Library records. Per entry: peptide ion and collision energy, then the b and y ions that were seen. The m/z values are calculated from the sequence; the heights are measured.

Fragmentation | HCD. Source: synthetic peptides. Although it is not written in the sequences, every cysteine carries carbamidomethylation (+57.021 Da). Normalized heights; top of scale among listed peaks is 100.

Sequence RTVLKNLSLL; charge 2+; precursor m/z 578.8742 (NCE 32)
(132.102, 6) <y1>
(245.186, 36) <y2>
(258.156, 4) <b2>
(299.705, 4) <b5^2>
(332.218, 4) <y3>
(356.727, 30) <b6^2>
(357.224, 34) <b3>
(413.269, 38) <b7^2>
(456.785, 52) <b8^2>
(470.309, 100) <b4>
(513.327, 57) <b9^2>
(598.404, 71) <b5>
(687.440, 5) <y6>
(712.446, 45) <b6>
(825.531, 41) <b7>
(912.562, 44) <b8>
(1025.647, 5) <b9>

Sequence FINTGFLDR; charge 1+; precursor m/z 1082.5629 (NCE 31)
(175.119, 100) <y1>
(261.160, 8) <b2>
(375.203, 8) <b3>
(533.272, 14) <b5>
(550.298, 4) <y4>
(607.320, 10) <y5>
(680.340, 6) <b6>
(708.367, 8) <y6>
(793.424, 3) <b7>

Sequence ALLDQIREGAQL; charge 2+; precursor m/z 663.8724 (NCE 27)
(132.102, 6) <y1>
(185.128, 74) <b2>
(260.160, 23) <y2>
(298.213, 21) <b3>
(331.198, 4) <y3>
(388.219, 2) <y4>
(413.239, 15) <b4>
(457.756, 2) <y8^2>
(470.267, 4) <b8^2>
(498.777, 6) <b9^2>
(517.262, 6) <y5>
(534.296, 10) <b10^2>
(541.298, 17) <b5>
(571.812, 19) <y10^2>
(598.325, 23) <b11^2>
(628.354, 5) <y11^2>
(654.382, 13) <b6>
(673.363, 67) <y6>
(786.447, 42) <y7>
(810.483, 19) <b7>
(914.505, 34) <y8>
(939.526, 12) <b8>
(996.547, 15) <b9>
(1029.532, 100) <y9>
(1067.584, 70) <b10>
(1142.616, 65) <y10>
(1195.643, 12) <b11>

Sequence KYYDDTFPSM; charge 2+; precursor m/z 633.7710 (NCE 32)
(150.058, 20) <y1>
(237.090, 33) <y2>
(292.166, 3) <b2>
(334.143, 100) <y3>
(455.229, 7) <b3>
(570.256, 8) <b4>
(685.283, 12) <b5>
(786.330, 21) <b6>
(933.399, 57) <b7>
(1117.484, 5) <b9>

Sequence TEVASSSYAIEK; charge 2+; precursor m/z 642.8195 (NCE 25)
(147.113, 2) <y1>
(231.098, 100) <b2>
(276.155, 6) <y2>
(330.166, 35) <b3>
(389.239, 3) <y3>
(401.203, 10) <b4>
(460.277, 3) <y4>
(488.235, 2) <b5>
(527.774, 7) <y10^2>
(623.340, 3) <y5>
(710.372, 7) <y6>
(797.404, 14) <y7>
(884.436, 36) <y8>
(955.473, 50) <y9>
(1054.542, 41) <y10>

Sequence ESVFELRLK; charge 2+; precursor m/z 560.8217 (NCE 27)
(147.113, 19) <y1>
(217.082, 41) <b2>
(260.197, 14) <y2>
(316.150, 26) <b3>
(329.716, 2) <y5^2>
(403.250, 48) <y6^2>
(416.298, 23) <y3>
(431.227, 2) <b7^2>
(452.784, 74) <y7^2>
(463.219, 5) <b4>
(496.300, 50) <y8^2>
(529.382, 58) <y4>
(592.261, 3) <b5>
(658.425, 60) <y5>
(805.493, 100) <y6>
(861.446, 6) <b7>
(904.561, 19) <y7>
(974.531, 8) <b8>
(991.594, 4) <y8>

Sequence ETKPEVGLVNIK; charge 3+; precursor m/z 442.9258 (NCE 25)
(147.113, 4) <y1>
(237.158, 4) <y4^2>
(260.197, 6) <y2>
(293.700, 8) <y5^2>
(322.211, 5) <y6^2>
(371.745, 3) <y7^2>
(374.240, 20) <y3>
(473.308, 78) <y4>
(484.792, 2) <y9^2>
(548.840, 6) <y10^2>
(585.288, 5) <b5>
(586.392, 25) <y5>
(599.364, 3) <y11^2>
(643.414, 100) <y6>
(684.356, 1) <b6>
(741.378, 3) <b7>
(742.482, 6) <y7>
(968.578, 2) <y9>

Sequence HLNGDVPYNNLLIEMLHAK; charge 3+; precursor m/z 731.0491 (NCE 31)
(147.113, 11) <y1>
(251.150, 14) <b2>
(355.209, 24) <y3>
(367.185, 6) <b7^2>
(537.242, 15) <b5>
(562.760, 29) <b10^2>
(599.333, 16) <y5>
(619.302, 34) <b11^2>
(636.310, 100) <b6>
(728.376, 34) <y6>
(778.419, 5) <y13^2>
(841.460, 54) <y7>
(896.426, 16) <b8>
(954.544, 56) <y8>
(1010.469, 16) <b9>
(1067.628, 6) <y9>
(1124.512, 23) <b10>
(1181.671, 4) <y10>